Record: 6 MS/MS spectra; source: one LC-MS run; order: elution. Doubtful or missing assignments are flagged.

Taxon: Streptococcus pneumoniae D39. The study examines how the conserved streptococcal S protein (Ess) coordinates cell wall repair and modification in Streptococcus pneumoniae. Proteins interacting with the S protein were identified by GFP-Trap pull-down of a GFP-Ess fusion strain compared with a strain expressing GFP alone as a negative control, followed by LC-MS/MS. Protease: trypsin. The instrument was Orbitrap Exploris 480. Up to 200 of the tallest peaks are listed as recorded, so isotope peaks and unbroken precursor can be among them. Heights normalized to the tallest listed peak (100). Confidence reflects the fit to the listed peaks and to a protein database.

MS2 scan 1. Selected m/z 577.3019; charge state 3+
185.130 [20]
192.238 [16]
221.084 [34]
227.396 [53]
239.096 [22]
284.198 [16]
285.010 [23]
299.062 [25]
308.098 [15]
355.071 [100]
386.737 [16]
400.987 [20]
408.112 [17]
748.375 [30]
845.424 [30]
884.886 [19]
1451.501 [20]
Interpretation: IAVLTSGGDAPGM[Oxidation]NAAIR
Probability: 0.60
Also possible: none
Peak labels:
m/z 748.375: y7
m/z 845.424: y8 +P
m/z 185.130: b2 +IA
m/z 284.198: b3 +V

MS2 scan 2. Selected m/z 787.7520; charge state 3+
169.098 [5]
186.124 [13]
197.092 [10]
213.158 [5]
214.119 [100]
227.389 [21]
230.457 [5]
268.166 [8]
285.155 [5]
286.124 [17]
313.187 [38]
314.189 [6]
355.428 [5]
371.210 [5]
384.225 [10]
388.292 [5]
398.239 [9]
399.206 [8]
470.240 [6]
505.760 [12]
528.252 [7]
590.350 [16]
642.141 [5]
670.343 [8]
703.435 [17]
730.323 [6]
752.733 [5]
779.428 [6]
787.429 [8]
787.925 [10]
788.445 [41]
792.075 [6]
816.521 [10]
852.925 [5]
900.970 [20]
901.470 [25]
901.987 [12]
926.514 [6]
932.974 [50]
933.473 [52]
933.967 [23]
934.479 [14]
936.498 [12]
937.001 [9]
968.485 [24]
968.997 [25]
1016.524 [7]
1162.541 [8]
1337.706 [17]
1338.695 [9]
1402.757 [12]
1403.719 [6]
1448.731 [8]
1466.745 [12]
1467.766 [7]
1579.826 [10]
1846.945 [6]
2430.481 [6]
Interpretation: VNVIAPGMIESDM[Oxidation]TAILSDKIK
Probability: 0.99
Also possible: none
Peak labels:
m/z 388.292: y3 +KIK
m/z 590.350: y5 +SD
m/z 703.435: y6 +L
m/z 816.521: y7 +I
m/z 1337.706: y12
m/z 1466.745: y13 +E
m/z 1579.826: y14 +I
m/z 932.974: y17++ +PGM
m/z 968.485: y18++ +A
m/z 214.119: b2 +VN
m/z 313.187: b3 +V
m/z 1448.731: y13-H2O
m/z 1846.945: y17-H2O
m/z 900.970: y17-CH4SO++
m/z 936.498: y18-CH4SO++
m/z 1016.524: y19-NH3++
m/z 197.092: b2-NH3
m/z 186.124: a2
m/z 169.098: int(AP)
m/z 213.158: int(VI)
m/z 286.124: int(PGM)
m/z 398.239: int(NVIA)
m/z 399.206: int(PGMI)
m/z 528.252: int(PGMIE)
m/z 314.189: b3 isotope
m/z 901.470: y17-CH4SO++ isotope
m/z 933.473: y17++ isotope
m/z 933.967: y17++ 2nd isotope
m/z 937.001: y18-CH4SO++ isotope

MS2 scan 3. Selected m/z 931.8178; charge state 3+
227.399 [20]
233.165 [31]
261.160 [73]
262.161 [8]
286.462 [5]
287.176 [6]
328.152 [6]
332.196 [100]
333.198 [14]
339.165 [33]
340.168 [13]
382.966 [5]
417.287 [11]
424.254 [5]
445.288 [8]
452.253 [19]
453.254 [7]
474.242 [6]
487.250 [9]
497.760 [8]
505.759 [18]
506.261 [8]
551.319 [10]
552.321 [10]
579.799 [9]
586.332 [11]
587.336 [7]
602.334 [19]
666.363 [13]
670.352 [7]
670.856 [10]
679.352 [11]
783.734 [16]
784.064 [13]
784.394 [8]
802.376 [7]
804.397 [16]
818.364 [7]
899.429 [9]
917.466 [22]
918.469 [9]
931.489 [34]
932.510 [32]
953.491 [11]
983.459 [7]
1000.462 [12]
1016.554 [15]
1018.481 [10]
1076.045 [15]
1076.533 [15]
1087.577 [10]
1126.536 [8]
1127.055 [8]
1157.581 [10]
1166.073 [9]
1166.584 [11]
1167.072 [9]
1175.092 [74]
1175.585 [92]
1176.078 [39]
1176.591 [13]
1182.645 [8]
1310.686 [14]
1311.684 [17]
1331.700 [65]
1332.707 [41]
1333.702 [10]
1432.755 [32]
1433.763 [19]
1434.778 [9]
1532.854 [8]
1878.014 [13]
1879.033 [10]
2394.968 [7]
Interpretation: FIAIPTTSGTGSEVTPFAVISDKANNR
Probability: 0.99
Also possible: none
Peak labels:
m/z 474.242: y4
m/z 602.334: y5 +K
m/z 804.397: y7 +SD
m/z 917.466: y8 +I
m/z 1016.554: y9 +V
m/z 1087.577: y10 +A
m/z 1331.700: y12 +PF
m/z 666.363: y12++
m/z 1432.755: y13 +T
m/z 953.491: y18++
m/z 1076.045: y21++ +TSG
m/z 1175.092: y23++ +PT
m/z 261.160: b2 +FI
m/z 332.196: b3 +A
m/z 445.288: b4 +I
m/z 1166.073: y23-H2O++
m/z 233.165: a2
m/z 417.287: a4
m/z 262.161: b2 isotope
m/z 333.198: b3 isotope
m/z 918.469: y8 isotope
m/z 1166.584: y23-H2O++ isotope
m/z 1175.585: y23++ isotope
m/z 1176.078: y23++ 2nd isotope
m/z 1332.707: y12 isotope
m/z 1333.702: y12 2nd isotope
m/z 1433.763: y13 isotope
m/z 1434.778: y13 2nd isotope

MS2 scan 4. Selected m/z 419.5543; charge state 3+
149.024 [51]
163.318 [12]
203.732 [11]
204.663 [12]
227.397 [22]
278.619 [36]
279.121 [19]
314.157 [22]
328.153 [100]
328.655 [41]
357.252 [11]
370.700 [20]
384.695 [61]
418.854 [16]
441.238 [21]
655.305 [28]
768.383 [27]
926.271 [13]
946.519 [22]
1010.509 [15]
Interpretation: [Gln->pyro-Glu]-QLVESDINSLR
Probability: 0.60
Also possible: none
Peak labels:
m/z 655.305: b6
m/z 768.383: b7 +I

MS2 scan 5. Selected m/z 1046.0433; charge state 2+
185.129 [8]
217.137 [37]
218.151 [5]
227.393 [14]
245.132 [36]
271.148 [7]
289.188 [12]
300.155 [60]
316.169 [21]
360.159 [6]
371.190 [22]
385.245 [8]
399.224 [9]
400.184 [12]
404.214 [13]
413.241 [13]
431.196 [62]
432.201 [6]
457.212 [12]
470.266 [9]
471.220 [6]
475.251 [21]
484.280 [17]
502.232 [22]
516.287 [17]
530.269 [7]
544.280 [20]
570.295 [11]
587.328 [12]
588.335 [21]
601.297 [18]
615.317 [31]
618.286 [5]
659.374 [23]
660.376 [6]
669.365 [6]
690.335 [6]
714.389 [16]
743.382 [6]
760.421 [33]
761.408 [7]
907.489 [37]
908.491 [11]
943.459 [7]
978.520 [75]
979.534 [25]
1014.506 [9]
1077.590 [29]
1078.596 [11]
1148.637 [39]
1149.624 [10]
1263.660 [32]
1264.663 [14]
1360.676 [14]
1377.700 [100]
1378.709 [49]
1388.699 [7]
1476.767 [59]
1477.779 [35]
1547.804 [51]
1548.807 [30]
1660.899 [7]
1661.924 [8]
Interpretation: MLADLAVNDAVAFTALADAAK
Probability: 0.99
Also possible: none
Peak labels:
m/z 218.151: y2 +AK
m/z 289.188: y3 +A
m/z 404.214: y4 +D
m/z 475.251: y5 +A
m/z 588.335: y6 +L
m/z 659.374: y7 +A
m/z 760.421: y8 +T
m/z 907.489: y9 +F
m/z 978.520: y10 +A
m/z 1077.590: y11 +V
m/z 1148.637: y12 +A
m/z 1263.660: y13 +D
m/z 1377.700: y14 +N
m/z 1476.767: y15 +V
m/z 1547.804: y16 +A
m/z 1660.899: y17 +L
m/z 245.132: b2 +ML
m/z 316.169: b3 +A
m/z 431.196: b4 +D
m/z 544.280: b5 +L
m/z 615.317: b6 +A
m/z 714.389: b7 +V
m/z 943.459: b9 +ND
m/z 1360.676: y14-NH3
m/z 217.137: a2
m/z 516.287: a5
m/z 185.129: int(LA)
m/z 300.155: int(LAD)
m/z 371.190: int(ADLA)
m/z 399.224: int(DLAV)
m/z 400.184: int(AVND)
m/z 413.241: int(LADL)
m/z 432.201: b4 isotope
m/z 660.376: y7 isotope
m/z 908.491: y9 isotope
m/z 1078.596: y11 isotope
m/z 1264.663: y13 isotope
m/z 1378.709: y14 isotope
m/z 1477.779: y15 isotope
m/z 1548.807: y16 isotope

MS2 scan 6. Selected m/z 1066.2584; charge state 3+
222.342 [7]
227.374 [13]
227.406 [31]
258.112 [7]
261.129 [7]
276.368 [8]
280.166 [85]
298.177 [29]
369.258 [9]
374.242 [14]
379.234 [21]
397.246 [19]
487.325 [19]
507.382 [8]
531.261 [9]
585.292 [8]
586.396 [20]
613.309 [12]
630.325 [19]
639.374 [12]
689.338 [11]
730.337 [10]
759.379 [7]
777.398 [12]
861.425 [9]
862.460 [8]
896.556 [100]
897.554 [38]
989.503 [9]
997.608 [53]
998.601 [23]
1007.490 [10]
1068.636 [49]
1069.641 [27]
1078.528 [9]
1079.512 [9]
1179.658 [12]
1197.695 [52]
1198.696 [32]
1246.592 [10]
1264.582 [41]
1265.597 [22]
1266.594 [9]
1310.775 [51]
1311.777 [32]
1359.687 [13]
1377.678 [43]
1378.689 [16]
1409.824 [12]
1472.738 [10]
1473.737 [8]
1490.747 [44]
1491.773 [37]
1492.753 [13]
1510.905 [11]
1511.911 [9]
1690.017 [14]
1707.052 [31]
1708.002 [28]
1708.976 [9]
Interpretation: VGMTQIFTEAGELIPVTVIEATPNVVLQVK
Probability: 0.99
Also possible: none
Peak labels:
m/z 374.242: y3 +QVK
m/z 487.325: y4 +L
m/z 586.396: y5 +V
m/z 896.556: y8 +PNV
m/z 997.608: y9 +T
m/z 1068.636: y10 +A
m/z 1197.695: y11 +E
m/z 1310.775: y12 +I
m/z 1409.824: y13 +V
m/z 1510.905: y14 +T
m/z 630.325: b6
m/z 777.398: b7 +F
m/z 1007.490: b9 +TE
m/z 1078.528: b10 +A
m/z 1264.582: b12 +GE
m/z 1377.678: b13 +L
m/z 1490.747: b14 +I
m/z 1179.658: y11-H2O
m/z 1690.017: y16-NH3
m/z 613.309: b6-NH3
m/z 759.379: b7-H2O
m/z 861.425: b8-NH3
m/z 1246.592: b12-H2O
m/z 1359.687: b13-H2O
m/z 1472.738: b14-H2O
m/z 280.166: int(PVT-H2O)
m/z 298.177: int(PVT)
m/z 397.246: int(PVTV)
m/z 639.374: int(PVTVIE)
m/z 897.554: y8 isotope
m/z 1069.641: y10 isotope
m/z 1198.696: y11 isotope
m/z 1311.777: y12 isotope
m/z 1378.689: b13 isotope
m/z 1473.737: b14-H2O isotope
m/z 1511.911: y14 isotope